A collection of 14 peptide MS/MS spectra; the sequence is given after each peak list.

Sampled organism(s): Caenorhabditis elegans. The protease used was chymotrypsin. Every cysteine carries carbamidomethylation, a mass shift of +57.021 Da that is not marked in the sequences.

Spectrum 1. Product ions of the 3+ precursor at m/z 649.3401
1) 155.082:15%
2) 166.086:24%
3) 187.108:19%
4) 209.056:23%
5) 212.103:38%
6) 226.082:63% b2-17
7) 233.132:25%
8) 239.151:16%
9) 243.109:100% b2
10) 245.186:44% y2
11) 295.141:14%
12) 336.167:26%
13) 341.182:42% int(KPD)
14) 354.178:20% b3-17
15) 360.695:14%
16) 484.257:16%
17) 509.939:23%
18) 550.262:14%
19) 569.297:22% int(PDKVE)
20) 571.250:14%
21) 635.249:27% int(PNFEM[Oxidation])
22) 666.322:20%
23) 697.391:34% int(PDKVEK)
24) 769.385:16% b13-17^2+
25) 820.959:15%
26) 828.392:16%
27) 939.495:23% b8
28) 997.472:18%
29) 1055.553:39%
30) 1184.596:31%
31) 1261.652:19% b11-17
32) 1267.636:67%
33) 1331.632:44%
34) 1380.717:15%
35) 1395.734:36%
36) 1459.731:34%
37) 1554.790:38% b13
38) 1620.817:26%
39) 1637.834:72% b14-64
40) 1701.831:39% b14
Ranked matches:
  NQKPDKVEKPNFEM[Oxidation]LL (strong)
Modifications: oxidation on M14
Calculated mass: 1944.9979 Da
Precursor error: +0.3 ppm
Backbone bonds with an ion: 4 of 15
Protein match: CDK5RAP3 protein homolog (cdkr-3, Q9U2Y2)
Residues whose order the peaks leave open: N1-Q2, K3-E8, K9-E13

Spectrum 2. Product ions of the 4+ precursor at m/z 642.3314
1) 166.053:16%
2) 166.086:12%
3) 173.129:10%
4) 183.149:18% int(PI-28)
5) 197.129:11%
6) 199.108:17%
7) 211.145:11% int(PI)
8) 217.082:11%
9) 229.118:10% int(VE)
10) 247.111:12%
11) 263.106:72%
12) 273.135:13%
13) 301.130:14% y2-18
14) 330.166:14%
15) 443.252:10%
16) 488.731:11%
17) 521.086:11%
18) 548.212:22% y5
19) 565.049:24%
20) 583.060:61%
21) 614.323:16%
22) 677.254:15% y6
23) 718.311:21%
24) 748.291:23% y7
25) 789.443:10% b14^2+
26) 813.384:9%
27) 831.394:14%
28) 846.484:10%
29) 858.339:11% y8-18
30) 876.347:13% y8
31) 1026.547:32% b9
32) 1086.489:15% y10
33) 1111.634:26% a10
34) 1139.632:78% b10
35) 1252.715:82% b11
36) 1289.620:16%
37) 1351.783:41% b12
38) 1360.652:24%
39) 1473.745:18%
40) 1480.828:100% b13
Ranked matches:
  KRRDNDVAAIIVEPIQAEGGDHY (strong)
Modifications: none
Calculated mass: 2565.2936 Da
Precursor error: +1.1 ppm
Backbone bonds with an ion: 10 of 22
Protein match: Probable 4-aminobutyrate aminotransferase, mitochondrial (gta-1, Q21217)
Residues whose order the peaks leave open: K1-A9, G19-Y23

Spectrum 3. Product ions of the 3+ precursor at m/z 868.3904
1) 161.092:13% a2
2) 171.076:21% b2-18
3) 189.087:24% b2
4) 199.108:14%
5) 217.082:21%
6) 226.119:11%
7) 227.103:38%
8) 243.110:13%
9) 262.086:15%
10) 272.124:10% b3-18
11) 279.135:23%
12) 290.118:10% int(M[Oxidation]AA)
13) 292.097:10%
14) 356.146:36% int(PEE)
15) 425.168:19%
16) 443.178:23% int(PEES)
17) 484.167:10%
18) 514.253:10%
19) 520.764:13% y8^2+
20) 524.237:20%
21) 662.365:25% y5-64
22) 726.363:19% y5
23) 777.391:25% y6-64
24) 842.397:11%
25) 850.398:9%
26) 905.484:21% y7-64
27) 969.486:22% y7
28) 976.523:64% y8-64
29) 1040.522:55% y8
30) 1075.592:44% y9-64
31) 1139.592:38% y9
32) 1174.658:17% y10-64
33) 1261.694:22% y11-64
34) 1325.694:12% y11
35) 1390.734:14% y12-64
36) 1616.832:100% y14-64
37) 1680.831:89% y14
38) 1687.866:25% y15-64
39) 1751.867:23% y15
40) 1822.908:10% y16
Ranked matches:
  STTDDNM[Oxidation]AAPEESVVAKDEM[Oxidation]KRF (strong)
Modifications: oxidation on M7 and oxidation on M20
Calculated mass: 2602.1527 Da
Precursor error: -1.3 ppm
Backbone bonds with an ion: 9 of 22
Protein match: Malate dehydrogenase (CELE_VF13D12L.3, G5EDW8)
Residues whose order the peaks leave open: S1-T2, T3-M7, P10-E12, S13-V14, K17-D18, E19-F23

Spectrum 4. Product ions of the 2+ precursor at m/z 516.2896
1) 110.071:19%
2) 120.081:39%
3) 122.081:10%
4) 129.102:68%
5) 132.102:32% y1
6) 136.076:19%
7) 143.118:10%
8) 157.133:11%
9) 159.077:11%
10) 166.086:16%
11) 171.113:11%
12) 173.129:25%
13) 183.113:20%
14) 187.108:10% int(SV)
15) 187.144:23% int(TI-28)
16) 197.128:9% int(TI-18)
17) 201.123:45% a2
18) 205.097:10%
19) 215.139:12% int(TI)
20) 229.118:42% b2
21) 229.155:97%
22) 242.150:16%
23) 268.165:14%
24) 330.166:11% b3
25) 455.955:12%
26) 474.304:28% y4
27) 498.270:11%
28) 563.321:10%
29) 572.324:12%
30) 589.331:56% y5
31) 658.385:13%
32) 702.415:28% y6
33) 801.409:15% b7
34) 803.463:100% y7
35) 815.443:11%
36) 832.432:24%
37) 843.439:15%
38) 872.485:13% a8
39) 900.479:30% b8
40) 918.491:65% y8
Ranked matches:
  LDTIDRSVL (very strong)
Modifications: none
Calculated mass: 1030.5659 Da
Precursor error: -1.2 ppm
Backbone bonds with an ion: 7 of 8
Protein match: Ubiquitin carboxyl-terminal hydrolase 39 (usp-39, O44787)
Residues whose order the peaks leave open: R6-S7

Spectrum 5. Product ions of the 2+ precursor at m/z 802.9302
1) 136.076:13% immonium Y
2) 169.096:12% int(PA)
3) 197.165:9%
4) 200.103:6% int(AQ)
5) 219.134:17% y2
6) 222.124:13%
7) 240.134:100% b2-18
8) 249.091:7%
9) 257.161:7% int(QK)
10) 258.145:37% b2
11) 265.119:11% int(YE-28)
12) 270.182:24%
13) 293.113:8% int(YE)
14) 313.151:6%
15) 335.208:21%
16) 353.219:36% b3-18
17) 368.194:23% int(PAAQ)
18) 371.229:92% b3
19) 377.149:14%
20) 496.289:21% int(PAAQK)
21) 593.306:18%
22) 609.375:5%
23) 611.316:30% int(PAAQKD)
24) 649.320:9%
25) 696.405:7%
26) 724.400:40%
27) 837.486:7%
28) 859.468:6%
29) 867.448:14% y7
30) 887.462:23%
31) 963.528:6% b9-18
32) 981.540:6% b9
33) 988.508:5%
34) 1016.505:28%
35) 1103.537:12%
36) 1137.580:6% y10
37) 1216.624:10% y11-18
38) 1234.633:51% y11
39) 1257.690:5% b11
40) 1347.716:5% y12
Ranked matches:
  EKLPAAQKDIYESL (very strong)
Modifications: none
Calculated mass: 1603.8457 Da
Precursor error: +0.1 ppm
Backbone bonds with an ion: 7 of 13
Protein match: HMG box domain-containing protein (penr-1, O16487)
Residues whose order the peaks leave open: E1-K2, A5-Q7, K8-D9, I10-Y11, S13-L14

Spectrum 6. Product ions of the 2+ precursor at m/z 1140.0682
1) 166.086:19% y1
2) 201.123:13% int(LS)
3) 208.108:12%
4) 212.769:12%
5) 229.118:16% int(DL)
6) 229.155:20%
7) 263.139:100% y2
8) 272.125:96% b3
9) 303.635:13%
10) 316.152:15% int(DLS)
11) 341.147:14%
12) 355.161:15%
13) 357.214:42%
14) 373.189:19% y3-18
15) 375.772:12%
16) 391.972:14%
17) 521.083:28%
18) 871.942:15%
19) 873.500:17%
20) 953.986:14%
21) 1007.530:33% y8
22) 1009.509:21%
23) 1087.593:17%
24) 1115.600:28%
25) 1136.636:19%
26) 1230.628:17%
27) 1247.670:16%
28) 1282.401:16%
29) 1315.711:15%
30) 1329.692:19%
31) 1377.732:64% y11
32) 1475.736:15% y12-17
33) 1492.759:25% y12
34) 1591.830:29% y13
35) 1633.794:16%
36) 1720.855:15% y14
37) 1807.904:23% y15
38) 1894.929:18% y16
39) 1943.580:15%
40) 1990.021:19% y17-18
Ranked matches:
  VGDLSSEVDNQKLREAFQPF (very strong)
Modifications: none
Calculated mass: 2278.1230 Da
Precursor error: -0.5 ppm
Backbone bonds with an ion: 10 of 19
Protein match: Cytotoxic granule-associated RNA binding protein tiar-1 (tiar-1, Q95QV8)
Residues whose order the peaks leave open: V1-D3, N10-K12, L13-Q18

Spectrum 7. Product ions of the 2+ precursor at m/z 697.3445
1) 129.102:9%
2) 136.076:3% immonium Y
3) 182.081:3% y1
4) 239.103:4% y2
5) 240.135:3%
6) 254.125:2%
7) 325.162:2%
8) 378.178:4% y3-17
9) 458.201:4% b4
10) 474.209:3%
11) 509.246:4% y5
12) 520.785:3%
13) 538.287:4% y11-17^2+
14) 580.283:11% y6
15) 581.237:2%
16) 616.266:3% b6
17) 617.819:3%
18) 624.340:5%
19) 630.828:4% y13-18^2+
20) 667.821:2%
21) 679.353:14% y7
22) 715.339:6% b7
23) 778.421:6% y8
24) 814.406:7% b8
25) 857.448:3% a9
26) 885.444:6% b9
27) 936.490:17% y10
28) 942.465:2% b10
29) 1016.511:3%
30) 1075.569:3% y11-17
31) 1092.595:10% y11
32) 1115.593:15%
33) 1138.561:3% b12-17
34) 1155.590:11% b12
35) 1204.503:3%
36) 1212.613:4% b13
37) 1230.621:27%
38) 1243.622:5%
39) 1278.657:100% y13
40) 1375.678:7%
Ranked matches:
  DGERGTVVAGGRGY (very strong)
Modifications: none
Calculated mass: 1392.6746 Da
Precursor error: -0.1 ppm
Backbone bonds with an ion: 10 of 13
Protein match: Probable serine--tRNA ligase, cytoplasmic (sars-1, Q18678)
Residues whose order the peaks leave open: G2-E3, G5-T6, G11-R12

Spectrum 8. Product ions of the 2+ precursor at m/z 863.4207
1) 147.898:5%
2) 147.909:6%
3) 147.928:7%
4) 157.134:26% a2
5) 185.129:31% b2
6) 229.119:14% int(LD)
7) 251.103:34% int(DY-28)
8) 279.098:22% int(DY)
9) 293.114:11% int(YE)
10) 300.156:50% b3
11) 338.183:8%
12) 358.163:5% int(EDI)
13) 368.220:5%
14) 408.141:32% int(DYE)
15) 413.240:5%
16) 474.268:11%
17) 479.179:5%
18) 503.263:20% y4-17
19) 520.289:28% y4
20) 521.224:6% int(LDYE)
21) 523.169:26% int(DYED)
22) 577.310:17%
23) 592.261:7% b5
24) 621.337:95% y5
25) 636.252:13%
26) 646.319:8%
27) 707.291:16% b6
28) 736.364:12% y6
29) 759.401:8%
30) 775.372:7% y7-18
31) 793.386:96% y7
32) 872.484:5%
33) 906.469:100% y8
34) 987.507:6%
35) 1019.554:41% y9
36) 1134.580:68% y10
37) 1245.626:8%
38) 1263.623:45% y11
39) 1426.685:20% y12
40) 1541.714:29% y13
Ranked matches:
  ALDYEDIIGDTPTRF (very strong)
Modifications: none
Calculated mass: 1724.8257 Da
Precursor error: +0.6 ppm
Backbone bonds with an ion: 10 of 14
Protein match: Protein KRI1 homolog (CELE_F54C9.9, Q20760)
Residues whose order the peaks leave open: A1-L2, P12-F15

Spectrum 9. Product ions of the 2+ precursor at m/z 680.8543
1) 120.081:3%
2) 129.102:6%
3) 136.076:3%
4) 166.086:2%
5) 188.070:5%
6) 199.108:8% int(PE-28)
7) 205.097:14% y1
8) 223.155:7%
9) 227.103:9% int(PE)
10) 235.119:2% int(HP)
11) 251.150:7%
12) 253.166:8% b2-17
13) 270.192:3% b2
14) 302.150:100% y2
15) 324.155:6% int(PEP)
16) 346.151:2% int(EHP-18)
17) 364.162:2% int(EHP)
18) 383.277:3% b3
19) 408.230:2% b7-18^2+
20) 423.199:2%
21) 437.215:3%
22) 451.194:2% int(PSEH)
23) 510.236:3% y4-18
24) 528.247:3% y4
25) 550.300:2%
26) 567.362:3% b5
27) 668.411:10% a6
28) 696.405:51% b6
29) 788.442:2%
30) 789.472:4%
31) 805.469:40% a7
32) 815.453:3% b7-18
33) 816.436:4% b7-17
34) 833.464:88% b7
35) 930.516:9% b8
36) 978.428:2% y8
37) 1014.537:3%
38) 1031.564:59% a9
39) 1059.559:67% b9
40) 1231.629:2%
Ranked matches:
  LRLPSEHPEPW (very strong)
Modifications: none
Calculated mass: 1359.6935 Da
Precursor error: +0.4 ppm
Backbone bonds with an ion: 8 of 10
Protein match: NADH dehydrogenase [ubiquinone] 1 alpha subcomplex subunit 10, mitochondrial (nuo-4, Q21233)
Residues whose order the peaks leave open: L1-R2, P4-S5

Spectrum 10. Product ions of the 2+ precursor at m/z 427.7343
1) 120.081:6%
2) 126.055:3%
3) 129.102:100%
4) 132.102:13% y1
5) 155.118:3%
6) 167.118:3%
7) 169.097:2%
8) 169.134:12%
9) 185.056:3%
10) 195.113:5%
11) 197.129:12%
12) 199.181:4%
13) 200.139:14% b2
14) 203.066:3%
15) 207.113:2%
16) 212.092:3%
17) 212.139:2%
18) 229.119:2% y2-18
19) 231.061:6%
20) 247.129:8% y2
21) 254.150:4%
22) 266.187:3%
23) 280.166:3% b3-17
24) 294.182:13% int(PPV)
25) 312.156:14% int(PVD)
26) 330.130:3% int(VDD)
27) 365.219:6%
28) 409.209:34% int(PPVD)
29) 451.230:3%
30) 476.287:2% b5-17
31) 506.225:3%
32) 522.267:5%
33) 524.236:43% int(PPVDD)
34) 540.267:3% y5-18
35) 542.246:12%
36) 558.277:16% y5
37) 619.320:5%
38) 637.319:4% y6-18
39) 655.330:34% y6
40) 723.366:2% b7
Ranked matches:
  AKPPVDDL (very strong)
Modifications: none
Calculated mass: 853.4545 Da
Precursor error: -0.6 ppm
Backbone bonds with an ion: 4 of 7
Protein match: Gut esterase 1 (ges-1, Q04457)
Residues whose order the peaks leave open: A1-K2, P4-D6

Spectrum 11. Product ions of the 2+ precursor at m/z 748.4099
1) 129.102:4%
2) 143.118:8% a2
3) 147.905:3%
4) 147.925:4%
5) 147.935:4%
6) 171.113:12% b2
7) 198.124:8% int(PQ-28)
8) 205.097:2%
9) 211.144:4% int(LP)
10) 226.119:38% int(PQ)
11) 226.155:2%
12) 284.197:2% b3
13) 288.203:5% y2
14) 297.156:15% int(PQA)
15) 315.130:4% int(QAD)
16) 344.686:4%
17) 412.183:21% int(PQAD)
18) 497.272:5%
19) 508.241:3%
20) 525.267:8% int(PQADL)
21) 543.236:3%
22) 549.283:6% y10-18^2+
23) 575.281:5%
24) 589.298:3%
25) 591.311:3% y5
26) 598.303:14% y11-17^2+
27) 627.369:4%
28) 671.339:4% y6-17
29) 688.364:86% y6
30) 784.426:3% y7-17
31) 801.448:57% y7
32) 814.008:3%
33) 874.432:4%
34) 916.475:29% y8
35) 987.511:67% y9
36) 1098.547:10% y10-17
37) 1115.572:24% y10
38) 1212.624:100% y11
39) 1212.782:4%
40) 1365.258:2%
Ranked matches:
  GLLPQADLPSSERL (very strong)
Modifications: none
Calculated mass: 1494.8042 Da
Precursor error: +0.7 ppm
Backbone bonds with an ion: 9 of 13
Protein match: Striatin N-terminal domain-containing protein (cash-1, A0A486WY88)
Residues whose order the peaks leave open: G1-L2, S10-E12, R13-L14

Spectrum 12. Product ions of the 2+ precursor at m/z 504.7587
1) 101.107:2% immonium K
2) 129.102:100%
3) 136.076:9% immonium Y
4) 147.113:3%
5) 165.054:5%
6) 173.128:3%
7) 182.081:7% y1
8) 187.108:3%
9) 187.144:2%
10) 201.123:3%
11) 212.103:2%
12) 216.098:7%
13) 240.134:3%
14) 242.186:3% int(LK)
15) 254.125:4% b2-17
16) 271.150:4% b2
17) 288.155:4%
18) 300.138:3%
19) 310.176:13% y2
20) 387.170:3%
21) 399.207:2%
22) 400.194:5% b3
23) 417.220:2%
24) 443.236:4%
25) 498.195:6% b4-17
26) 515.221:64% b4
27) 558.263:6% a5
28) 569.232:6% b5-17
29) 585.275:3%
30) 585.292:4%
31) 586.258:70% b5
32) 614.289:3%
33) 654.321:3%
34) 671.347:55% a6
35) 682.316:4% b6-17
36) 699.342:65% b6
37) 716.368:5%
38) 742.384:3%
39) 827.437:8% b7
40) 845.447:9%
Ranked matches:
  NREDALKY (very strong)
Modifications: none
Calculated mass: 1007.5036 Da
Precursor error: -0.8 ppm
Backbone bonds with an ion: 6 of 7
Protein match: Probable pyruvate dehydrogenase E1 component subunit alpha, mitochondrial (pdha-1, P52899)
Residues whose order the peaks leave open: N1-R2

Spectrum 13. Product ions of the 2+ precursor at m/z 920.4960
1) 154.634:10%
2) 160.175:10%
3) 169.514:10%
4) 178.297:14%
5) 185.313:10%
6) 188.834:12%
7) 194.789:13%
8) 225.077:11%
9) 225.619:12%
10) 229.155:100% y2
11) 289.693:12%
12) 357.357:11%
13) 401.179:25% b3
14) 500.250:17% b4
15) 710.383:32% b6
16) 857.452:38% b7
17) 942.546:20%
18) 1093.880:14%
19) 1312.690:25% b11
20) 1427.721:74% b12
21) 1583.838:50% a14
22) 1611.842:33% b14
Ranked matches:
  REDVPIFINIDDIAPL (strong)
Modifications: none
Calculated mass: 1838.9778 Da
Precursor error: -0.2 ppm
Backbone bonds with an ion: 7 of 15
Protein match: Tudor domain-containing protein (ekl-1, Q19731)
Residues whose order the peaks leave open: R1-D3, P5-I6, I8-D11, I13-A14, P15-L16

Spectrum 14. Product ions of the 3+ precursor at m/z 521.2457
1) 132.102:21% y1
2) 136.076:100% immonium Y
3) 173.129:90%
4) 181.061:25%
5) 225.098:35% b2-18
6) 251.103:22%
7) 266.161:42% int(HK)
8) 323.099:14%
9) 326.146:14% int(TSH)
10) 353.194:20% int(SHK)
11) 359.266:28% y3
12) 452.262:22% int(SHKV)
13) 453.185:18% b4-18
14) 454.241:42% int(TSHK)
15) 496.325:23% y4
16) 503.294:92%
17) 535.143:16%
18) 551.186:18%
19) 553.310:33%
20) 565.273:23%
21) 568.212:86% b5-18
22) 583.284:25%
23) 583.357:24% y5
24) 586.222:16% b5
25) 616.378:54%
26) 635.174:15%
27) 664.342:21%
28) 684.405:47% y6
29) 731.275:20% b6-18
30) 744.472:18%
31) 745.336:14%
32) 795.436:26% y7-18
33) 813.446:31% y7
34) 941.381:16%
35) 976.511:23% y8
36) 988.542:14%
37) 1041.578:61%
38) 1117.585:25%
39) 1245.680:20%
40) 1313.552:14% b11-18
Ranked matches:
  QNNNDYETSHKVL (very strong)
Modifications: none
Calculated mass: 1560.7168 Da
Precursor error: -1.0 ppm
Backbone bonds with an ion: 7 of 12
Protein match: Vitelline membrane outer layer protein 1 (CELE_Y57G11A.2, G5EBG1)
Residues whose order the peaks leave open: Q1-D5, K11-V12